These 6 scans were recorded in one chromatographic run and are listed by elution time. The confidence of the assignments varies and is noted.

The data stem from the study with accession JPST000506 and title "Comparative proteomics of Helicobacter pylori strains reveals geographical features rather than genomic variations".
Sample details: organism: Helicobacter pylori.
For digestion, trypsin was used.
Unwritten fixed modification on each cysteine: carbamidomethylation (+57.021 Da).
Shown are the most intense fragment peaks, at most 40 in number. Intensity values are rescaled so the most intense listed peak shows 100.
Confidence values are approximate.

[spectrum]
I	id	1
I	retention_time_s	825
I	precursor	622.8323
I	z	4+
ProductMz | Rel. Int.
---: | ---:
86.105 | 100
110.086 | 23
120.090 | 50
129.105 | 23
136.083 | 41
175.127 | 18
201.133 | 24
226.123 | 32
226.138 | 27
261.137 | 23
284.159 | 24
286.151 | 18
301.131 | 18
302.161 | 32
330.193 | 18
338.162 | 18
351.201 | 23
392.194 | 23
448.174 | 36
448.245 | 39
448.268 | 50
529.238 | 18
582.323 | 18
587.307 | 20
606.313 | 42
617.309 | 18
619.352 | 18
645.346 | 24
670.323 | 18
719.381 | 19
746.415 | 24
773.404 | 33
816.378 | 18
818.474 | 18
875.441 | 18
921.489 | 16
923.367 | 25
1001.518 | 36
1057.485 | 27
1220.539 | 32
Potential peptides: no confident match
Neutral mass: 2487.300 Da

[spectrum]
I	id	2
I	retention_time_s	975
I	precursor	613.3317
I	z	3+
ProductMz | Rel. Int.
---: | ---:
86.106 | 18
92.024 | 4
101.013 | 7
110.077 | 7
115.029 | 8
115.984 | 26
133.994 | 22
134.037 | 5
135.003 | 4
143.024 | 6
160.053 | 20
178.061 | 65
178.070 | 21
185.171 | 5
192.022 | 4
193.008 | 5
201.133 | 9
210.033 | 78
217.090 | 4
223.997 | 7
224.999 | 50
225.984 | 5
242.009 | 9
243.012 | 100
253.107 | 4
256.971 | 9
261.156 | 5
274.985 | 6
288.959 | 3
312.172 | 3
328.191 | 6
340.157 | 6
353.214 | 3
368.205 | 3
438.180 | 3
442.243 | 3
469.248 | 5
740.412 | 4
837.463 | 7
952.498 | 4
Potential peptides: {"LKNESLSALSTFAKSNK": "toss-up", "QLKKQTDGSFQTTINK selected as M+1": "long shot"}
Neutral mass: 1836.973 Da
Assigned peaks (best match):
m/z 261.16: y2
m/z 837.46: b16-H2O^2

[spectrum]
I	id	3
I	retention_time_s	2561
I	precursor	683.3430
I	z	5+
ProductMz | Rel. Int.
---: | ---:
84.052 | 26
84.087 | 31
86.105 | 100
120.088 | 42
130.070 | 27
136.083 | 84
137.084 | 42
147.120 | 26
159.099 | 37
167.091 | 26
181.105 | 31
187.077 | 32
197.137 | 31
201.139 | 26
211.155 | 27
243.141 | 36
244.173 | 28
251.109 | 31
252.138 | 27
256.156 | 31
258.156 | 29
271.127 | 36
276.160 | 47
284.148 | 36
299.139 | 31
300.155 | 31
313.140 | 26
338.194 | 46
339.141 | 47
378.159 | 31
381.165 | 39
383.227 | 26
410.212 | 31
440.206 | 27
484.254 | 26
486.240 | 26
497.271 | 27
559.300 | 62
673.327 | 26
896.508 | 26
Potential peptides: {"VDYYGTPTVLNQVGSVMSLDATTLQISPWEK": "toss-up"}
Neutral mass: 3411.679 Da
Assigned peaks:
m/z 130.07: y2-NH3^2
m/z 276.16: y2
m/z 378.16: b3
m/z 559.30: y4

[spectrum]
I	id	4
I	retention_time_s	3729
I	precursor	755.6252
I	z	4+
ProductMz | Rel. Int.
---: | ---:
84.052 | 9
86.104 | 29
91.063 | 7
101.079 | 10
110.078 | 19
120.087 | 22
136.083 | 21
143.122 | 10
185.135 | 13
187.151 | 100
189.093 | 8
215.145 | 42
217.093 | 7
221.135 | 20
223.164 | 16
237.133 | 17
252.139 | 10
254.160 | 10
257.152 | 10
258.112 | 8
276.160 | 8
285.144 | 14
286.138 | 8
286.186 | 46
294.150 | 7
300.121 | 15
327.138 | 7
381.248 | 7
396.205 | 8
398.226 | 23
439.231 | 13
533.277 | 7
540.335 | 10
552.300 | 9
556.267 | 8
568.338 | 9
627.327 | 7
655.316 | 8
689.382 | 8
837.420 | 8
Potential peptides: {"TLYAFSLIDTQYCSKGGNYRYELEK": "toss-up"}
Neutral mass: 3018.472 Da
Assigned peaks:
m/z 187.15: a2
m/z 215.15: b2
m/z 276.16: y2
m/z 837.42: y6

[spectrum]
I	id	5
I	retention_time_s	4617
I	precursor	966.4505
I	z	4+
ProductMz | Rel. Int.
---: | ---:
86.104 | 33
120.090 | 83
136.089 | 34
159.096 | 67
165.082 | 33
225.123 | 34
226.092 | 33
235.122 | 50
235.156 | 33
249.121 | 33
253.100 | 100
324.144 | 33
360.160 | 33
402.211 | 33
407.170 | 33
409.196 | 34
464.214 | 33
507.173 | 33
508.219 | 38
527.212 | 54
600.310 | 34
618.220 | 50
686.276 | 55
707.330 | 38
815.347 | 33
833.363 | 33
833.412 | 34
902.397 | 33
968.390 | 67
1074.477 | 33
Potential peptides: no reliable match
Neutral mass: 3861.773 Da

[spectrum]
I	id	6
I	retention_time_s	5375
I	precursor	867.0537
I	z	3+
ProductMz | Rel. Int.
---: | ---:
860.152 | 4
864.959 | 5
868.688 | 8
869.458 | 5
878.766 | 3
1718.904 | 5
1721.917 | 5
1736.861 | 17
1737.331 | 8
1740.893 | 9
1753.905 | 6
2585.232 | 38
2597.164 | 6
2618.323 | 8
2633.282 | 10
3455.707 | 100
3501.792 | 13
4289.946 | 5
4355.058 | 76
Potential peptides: no peptide assigned
Neutral mass: 2598.139 Da